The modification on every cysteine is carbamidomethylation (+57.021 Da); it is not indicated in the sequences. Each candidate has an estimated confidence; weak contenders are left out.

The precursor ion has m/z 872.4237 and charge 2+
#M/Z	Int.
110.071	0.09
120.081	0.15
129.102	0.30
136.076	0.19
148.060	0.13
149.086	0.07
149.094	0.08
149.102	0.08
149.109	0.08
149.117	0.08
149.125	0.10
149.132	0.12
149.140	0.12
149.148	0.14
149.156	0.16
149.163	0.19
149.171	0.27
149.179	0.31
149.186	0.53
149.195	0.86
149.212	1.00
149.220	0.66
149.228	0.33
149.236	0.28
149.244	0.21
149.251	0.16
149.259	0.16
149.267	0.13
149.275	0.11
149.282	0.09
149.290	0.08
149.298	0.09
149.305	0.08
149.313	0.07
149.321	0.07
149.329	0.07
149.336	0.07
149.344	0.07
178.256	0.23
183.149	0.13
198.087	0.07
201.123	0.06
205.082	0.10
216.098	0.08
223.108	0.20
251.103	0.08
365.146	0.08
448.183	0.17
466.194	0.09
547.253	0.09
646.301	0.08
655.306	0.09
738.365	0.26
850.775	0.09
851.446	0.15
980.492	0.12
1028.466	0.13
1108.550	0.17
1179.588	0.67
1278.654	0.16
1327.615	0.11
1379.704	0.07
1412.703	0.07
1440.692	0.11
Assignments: 148.060 = y1, 205.082 = y2, 980.492 = y9, 1108.550 = y10, 1179.588 = y11, 1278.654 = y12, 1379.704 = y13, 251.103 = b2, 365.146 = b3, 466.194 = b4, 1028.466 = b9, 1327.615 = b12, 1440.692 = b13, 448.183 = b4-H2O, 547.253 = b5-H2O, 223.108 = a2, 1412.703 = a13, 136.076 = immonium Y
Possible sequences: {"SYNTVAQELPTTLVGE and a sodium ion in place of a proton (+21.982 Da), position not fixed by the fragments": "90%"}
Measured neutral mass: 1742.833 Da

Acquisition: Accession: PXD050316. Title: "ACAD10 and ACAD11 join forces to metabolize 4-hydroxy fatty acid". Sample organism: Homo sapiens. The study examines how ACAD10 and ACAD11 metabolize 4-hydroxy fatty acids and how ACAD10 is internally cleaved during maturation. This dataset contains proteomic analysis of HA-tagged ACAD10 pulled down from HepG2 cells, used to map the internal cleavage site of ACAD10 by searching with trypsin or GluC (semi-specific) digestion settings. Experimental condition: material: cell lysate affinity pull-down; extract: anti-HA pull-down. Proteins were proteolysed with Glu-C. Peptides were fragmented with HCD and the spectra were recorded on Orbitrap Fusion Lumos.